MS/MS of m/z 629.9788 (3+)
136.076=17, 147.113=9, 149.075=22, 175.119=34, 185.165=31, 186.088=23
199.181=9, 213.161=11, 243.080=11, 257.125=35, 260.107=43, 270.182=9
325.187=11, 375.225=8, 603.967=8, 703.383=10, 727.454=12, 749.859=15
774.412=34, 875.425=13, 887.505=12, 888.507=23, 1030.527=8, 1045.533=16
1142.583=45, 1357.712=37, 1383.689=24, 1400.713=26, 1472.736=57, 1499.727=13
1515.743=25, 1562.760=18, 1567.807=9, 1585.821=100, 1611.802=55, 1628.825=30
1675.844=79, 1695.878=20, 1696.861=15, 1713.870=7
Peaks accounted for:
- 175.119: y1 +R
- 1045.533: y8
- 1142.583: y9 +P
- 1400.713: y11 +SK(+43.01)
- 1515.743: y12 +D
- 1628.825: y13 +I
- 260.107: b2 +MQ
- 1383.689: y11-NH3
- 749.859: y12-NH3(2+)
- 1611.802: y13-NH3
- 243.080: b2-NH3
Possible identities:
#1 MQIDSK(+43.01)PEELDRLDR (very low)
Measured neutral mass: 1886.915 Da

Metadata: The sample was obtained from Enterobacter cloacae. Experimental condition: strain: ATCC 23355; material: cell lysate; extract: streptavidin enrichment of click-labelled proteins. Cleavage enzyme: trypsin. Instrument | Q Exactive Plus. Multiply charged fragments may be listed at their singly charged m/z, since the data were charge-deconvoluted.